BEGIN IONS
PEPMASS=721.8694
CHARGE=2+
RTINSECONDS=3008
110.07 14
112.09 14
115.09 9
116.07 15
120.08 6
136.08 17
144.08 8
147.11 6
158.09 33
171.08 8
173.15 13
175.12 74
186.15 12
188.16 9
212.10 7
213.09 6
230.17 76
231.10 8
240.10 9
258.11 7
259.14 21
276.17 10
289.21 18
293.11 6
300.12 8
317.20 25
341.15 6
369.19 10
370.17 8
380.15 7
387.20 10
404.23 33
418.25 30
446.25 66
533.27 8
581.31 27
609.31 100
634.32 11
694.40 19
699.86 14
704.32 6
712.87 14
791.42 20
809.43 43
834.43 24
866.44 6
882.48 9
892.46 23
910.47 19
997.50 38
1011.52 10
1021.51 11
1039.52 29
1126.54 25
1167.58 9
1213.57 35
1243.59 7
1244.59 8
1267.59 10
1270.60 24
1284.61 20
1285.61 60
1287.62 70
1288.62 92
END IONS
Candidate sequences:
- [TMT6plex]-SEYISTEQTR (99%)
Modifications: a TMT 6/10/11-plex tag on the N-terminus
Formula: C58[13C]4H100N15[15N]O23
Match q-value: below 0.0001
Protein: RNA polymerase II-associated factor 1 homolog (atms, Q9VN55)
Protein positions: 133-142
Residues whose order the peaks leave open: I4-S5
Explained peaks:
imm(R-NH3): 112.09
imm(Y): 136.08
y1-NH3: 158.09
y1: 175.12
int TE-H2O: 213.09
tag ion: 230.17
int TE: 231.10
int EQ-H2O: 240.10
int EQ: 258.11
y2-NH3: 259.14
y2: 276.17
a1: 289.21
int EY: 293.11
b1: 317.20
y3-NH3: 387.20
y3: 404.23
a2: 418.25
b2: 446.25
y4: 533.27
a3: 581.31
b3: 609.31
y5: 634.32
y6-NH3: 704.32
precursor-H2O^2: 712.87
b5-H2O: 791.42
b5: 809.43
y7: 834.43
a6: 882.48
b6-H2O: 892.46
b6: 910.47
y8: 997.50
a7: 1011.52
b7-H2O: 1021.51
b7: 1039.52
y9: 1126.54
b8: 1167.58

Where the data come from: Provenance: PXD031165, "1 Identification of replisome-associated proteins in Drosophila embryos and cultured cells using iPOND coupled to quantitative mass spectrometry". Organism of origin: Drosophila melanogaster. Sample conditions: extract: iPOND streptavidin pull-down of EdU-labelled nascent chromatin; multiplexed conditions: EdU pulse and thymidine chase replicates. The proteins were cleaved with trypsin. The peptide ions were fragmented by HCD.